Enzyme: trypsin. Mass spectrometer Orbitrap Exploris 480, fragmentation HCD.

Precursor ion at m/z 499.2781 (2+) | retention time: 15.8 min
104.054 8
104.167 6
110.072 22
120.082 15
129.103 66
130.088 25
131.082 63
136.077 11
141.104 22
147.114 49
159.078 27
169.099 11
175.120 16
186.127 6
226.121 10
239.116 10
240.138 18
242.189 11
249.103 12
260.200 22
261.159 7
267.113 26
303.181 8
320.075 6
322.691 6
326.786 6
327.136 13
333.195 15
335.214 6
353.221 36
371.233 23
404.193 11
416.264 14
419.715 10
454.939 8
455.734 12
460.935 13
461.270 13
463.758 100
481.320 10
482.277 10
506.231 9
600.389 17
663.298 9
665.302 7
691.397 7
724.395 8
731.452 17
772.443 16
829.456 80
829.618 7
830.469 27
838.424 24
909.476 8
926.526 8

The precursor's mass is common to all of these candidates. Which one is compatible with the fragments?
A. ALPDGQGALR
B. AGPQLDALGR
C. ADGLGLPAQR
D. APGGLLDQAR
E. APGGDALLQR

Result: E, APGGDALLQR. Series b and y, matched ions: 3 for A, 6 for B, 3 for C, 6 for D and 9 for E.

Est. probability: 0.99
Peak identities:
141.104,a2+
169.099,b2+
175.120,y1+
226.121,b3+
303.181,y2+
416.264,y3+
463.758,y9++
600.389,y5+
772.443,y7+
829.456,y8+
909.476,y9-NH3+
926.526,y9+